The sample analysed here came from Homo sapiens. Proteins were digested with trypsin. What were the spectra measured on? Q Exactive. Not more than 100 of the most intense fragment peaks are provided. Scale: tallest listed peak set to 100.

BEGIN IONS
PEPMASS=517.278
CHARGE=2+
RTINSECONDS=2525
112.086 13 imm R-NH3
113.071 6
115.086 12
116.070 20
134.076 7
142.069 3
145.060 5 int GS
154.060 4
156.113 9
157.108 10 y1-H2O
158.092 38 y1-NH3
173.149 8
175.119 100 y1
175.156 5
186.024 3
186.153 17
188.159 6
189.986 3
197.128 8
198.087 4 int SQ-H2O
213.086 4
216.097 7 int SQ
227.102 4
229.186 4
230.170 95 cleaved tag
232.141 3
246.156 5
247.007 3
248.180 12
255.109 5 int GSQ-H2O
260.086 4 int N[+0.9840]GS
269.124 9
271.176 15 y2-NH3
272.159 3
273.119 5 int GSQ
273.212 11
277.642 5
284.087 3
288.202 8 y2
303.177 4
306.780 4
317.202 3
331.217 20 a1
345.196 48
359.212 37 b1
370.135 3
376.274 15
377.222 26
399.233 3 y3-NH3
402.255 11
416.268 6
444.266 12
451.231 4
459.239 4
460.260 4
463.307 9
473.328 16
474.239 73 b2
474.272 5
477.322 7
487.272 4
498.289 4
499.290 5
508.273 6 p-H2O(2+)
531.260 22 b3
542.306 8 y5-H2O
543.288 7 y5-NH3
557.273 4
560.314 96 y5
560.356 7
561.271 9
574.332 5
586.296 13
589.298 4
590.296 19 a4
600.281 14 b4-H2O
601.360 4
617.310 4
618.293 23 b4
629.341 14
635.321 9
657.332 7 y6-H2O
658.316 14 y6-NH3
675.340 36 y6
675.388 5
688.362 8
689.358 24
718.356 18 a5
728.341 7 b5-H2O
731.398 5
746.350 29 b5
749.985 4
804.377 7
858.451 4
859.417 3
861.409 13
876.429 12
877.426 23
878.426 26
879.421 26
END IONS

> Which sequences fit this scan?
1. [+229.1629]-EN[+0.9840]GSQLR - 0.99